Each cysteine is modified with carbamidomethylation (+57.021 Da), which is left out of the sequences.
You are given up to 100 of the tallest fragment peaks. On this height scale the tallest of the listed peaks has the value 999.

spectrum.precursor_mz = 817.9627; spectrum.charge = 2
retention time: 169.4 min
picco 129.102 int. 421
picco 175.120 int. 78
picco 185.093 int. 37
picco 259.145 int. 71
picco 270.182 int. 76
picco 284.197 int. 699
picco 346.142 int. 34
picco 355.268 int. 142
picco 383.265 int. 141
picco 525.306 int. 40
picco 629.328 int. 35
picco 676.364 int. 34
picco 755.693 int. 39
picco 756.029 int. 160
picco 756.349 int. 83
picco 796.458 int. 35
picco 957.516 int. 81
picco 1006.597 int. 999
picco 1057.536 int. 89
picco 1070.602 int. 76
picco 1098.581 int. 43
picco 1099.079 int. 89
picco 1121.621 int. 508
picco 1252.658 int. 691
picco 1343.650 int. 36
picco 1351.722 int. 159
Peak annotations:
129.102: y1-H2O
270.182: int(GIV)
284.197: b3
346.142: int(VMD)
355.268: a4
383.265: b4
525.306: y4
629.328: b6
676.364: y12 2+
796.458: y7
1006.597: y9
1121.621: y10
1252.658: y11
1351.722: y12
Best candidate: LGIVMDPIASISYKK, probability 90%
Mods: none
Mass error: -0.3 ppm
Share of listed intensity explained: 82%
Backbone bonds with an ion: 6 of 14
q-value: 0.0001
Taxon: Pseudomonas putida
Order not fixed by the main ion series: L1-I3, P7-I8, A9-I11, S12-K15

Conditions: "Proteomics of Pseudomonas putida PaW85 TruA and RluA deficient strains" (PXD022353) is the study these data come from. Species of origin: Pseudomonas putida KT2440. Experimental condition: strain: PaW85 (KT2440 isogenic); material: whole cells; genotype: rluA deletion; medium: M9 glucose + casamino acids; time: mid-log phase. The digestion used trypsin. Instrument = LTQ Orbitrap XL.